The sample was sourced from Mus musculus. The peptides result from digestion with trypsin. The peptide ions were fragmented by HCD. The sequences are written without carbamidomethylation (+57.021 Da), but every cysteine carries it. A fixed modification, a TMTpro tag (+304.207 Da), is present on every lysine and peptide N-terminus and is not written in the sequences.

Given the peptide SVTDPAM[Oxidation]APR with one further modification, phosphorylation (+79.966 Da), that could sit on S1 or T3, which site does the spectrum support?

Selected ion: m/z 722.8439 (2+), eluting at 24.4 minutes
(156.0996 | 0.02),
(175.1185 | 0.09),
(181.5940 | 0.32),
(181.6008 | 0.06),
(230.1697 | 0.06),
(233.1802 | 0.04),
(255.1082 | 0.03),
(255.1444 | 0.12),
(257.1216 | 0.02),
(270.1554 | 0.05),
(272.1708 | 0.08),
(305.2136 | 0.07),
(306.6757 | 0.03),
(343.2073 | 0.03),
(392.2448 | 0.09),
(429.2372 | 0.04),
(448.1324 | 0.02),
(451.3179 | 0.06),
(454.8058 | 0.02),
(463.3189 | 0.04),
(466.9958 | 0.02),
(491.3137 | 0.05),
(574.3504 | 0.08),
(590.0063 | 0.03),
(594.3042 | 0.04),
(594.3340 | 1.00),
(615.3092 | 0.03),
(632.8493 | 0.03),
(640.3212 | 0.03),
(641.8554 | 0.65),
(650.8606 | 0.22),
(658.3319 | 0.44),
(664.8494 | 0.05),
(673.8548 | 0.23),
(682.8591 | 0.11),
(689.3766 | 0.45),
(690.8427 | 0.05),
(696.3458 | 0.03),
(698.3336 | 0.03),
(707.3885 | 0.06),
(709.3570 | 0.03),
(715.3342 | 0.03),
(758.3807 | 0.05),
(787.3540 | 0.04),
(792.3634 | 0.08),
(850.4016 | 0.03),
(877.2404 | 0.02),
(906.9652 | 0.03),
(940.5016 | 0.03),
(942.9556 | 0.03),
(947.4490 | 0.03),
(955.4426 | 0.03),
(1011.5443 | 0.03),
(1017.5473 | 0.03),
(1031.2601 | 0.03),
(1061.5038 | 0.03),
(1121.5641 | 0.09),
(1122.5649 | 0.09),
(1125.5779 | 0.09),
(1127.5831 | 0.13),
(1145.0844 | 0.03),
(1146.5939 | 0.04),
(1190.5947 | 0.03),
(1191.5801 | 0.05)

The assignment to T3 agrees with b1 at 392.2448 and b2 at 491.3137, while the assignment to S1 does not. It is on T3, making the peptide SVT[Phospho]DPAM[Oxidation]APR.

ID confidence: firm, 99%
Marked peaks: 594.3340 (y6-CH4SO) | 689.3766 (b4-H3PO4) | 658.3319 (y6) | 673.8548 (p-H3PO4²⁺) | 255.1444 (y2-NH3) | 175.1185 (y1) | 392.2448 (b1) | 272.1708 (y2) | 574.3504 (b3-H3PO4) | 305.2136 (whole tag) | 491.3137 (b2) | 690.8427 (p-CH4SO²⁺) | 787.3540 (b4) | 463.3189 (a2) | 709.3570 (y7-CH4SO) | 343.2073 (y3) | 955.4426 (b6)